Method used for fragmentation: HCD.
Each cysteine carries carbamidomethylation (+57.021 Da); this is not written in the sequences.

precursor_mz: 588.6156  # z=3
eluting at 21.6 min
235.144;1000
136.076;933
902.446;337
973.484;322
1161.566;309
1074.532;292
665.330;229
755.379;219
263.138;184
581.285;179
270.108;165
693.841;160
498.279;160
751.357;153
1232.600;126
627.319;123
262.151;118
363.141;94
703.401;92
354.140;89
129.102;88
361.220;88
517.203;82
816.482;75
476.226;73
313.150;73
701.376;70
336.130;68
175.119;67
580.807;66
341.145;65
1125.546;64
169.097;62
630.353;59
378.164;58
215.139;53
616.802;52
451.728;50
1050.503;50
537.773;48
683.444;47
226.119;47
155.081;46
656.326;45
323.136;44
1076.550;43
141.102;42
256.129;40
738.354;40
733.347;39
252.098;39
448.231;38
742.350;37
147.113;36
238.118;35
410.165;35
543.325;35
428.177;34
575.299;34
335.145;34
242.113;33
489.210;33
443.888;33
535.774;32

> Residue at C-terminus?
Arginine, R.

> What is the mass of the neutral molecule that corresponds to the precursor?
First m/z − 1.00728, then × 3: 1762.825 Da.

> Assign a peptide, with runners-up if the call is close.
YVDGPASTAFQEHVSR - 0.99

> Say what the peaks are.
  175.119 y1
  262.151 y2
  361.220 y3
  498.279 y4
  627.319 y5
  755.379 y6
  902.446 y7
  451.728 y7^2+
  973.484 y8
  1074.532 y9
  537.773 y9^2+
  1161.566 y10
  581.285 y10^2+
  1232.600 y11
  616.802 y11^2+
  665.330 y12^2+
  693.841 y13^2+
  751.357 y14^2+
  263.138 b2
  378.164 b3
  738.354 y6-NH3
  656.326 y12-H2O^2+
  742.350 y14-H2O^2+
  235.144 a2
  141.102 internal-PA-CO
  155.081 internal-GP
  169.097 internal-PA
  226.119 internal-GPA
  238.118 internal-PAS-H2O
  256.129 internal-PAS
  270.108 internal-DGP
  313.150 internal-GPAS
  341.145 internal-DGPA
  136.076 Imm-Y

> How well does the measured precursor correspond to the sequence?
The expected m/z is 588.6164, making the error -1.4 ppm.

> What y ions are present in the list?
y1, y2, y3, y4, y5, y6, y7, y8, y9, y10, y11, y12, y13 and y14.